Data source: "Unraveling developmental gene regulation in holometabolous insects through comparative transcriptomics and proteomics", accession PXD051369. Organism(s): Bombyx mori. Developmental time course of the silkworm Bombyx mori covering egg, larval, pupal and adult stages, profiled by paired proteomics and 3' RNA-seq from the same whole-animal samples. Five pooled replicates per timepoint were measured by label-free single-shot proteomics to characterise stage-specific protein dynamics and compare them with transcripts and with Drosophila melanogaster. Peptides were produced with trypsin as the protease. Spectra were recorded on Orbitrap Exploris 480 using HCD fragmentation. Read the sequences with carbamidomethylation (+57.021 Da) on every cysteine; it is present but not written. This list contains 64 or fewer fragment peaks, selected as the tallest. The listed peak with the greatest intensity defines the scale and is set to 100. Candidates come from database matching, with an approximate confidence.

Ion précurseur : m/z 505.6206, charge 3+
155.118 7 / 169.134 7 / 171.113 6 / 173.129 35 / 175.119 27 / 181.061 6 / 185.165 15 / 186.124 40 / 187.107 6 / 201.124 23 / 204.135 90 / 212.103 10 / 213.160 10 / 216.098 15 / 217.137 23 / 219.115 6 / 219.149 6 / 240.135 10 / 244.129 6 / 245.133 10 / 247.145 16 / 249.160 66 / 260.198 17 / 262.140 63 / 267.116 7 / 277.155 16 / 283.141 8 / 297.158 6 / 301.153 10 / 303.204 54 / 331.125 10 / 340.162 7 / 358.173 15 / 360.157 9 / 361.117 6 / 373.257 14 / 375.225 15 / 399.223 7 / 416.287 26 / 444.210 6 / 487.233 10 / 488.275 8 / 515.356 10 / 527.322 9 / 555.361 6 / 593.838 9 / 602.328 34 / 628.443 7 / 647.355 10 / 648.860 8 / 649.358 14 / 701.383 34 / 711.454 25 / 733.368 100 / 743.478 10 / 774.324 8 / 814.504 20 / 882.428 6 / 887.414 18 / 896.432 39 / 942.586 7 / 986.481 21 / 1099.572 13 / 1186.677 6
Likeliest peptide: LSQDEKADLVIVGK (prob. 0.99)
Calculated monoisotopic mass: 1513.8352 Da | Bonds covered: 10 of 13 | Residues whose order the peaks leave open: E5-K6, A7-D8, G13-K14
Annotation: 173.129 = a2; 186.124 = y2-H2O; 187.107 = y2-NH3; 201.124 = b2; 204.135 = y2; 303.204 = y3; 331.125 = SQD internal; 399.223 = ADLV internal; 416.287 = y4; 444.210 = b4; 515.356 = y5; 527.322 = y10-H2O^2; 593.838 = y11^2; 628.443 = y6; 647.355 = b12-H2O^2; 648.860 = y12-H2O^2; 649.358 = y12-NH3^2; 701.383 = y13^2; 814.504 = y8; 887.414 = b8; 1099.572 = b10; 1186.677 = y11